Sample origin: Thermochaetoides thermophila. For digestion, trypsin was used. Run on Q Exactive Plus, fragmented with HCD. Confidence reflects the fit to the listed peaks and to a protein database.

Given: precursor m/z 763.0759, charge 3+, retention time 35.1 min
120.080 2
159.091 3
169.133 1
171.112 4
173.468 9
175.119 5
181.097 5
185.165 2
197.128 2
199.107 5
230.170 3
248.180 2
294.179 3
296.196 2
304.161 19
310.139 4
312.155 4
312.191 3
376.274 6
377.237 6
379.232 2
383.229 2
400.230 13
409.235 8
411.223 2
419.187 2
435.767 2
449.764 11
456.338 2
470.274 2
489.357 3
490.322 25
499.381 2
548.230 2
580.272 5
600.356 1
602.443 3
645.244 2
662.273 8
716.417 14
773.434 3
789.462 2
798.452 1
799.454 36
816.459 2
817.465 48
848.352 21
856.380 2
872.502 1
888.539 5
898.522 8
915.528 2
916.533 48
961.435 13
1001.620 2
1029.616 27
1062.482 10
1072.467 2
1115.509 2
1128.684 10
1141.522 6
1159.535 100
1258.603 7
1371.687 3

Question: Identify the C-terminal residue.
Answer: The residue is arginine (R).

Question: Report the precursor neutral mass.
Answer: A neutral mass of 2286.206 Da follows from (m/z − 1.00728) × 3.

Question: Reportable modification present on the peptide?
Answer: Yes, a TMT 6/10/11-plex tag on the N-terminus.

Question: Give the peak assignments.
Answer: y(1)+ at 175.119 | y(2)+ at 304.161 | y(3)+ at 419.187 | y(4)+ at 548.230 | y(5)+ at 662.273 | y(6)+ at 848.352 | y(7)+ at 961.435 | y(8)+ at 1062.482 | y(9)+ at 1159.535 | y(9)++ at 580.272 | y(10)+ at 1258.603 | y(11)+ at 1371.687 | b(1)+ at 377.237 | b(2)+ at 490.322 | b(4)+ at 716.417 | b(5)+ at 817.465 | b(6)+ at 916.533 | b(7)+ at 1029.616 | b(8)+ at 1128.684 | y(5)-NH3+ at 645.244 | y(9)-H2O+ at 1141.522 | b(5)-H2O+ at 799.454 | b(6)-H2O+ at 898.522 | a(6)+ at 888.539 | a(7)+ at 1001.620 | internal VP-CO at 169.133 | internal PT-CO at 171.112 | internal PT-H2O at 181.097 | internal VP at 197.128 | internal PT at 199.107 | internal PTL-H2O at 294.179 | internal PTL at 312.191 | Imm-F at 120.080 | Imm-W at 159.091 | tag ion at 230.170

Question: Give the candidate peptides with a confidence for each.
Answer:
* (tmt)-FLPETVLVPTLWNEDER	0.99

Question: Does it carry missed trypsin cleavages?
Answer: No missed sites.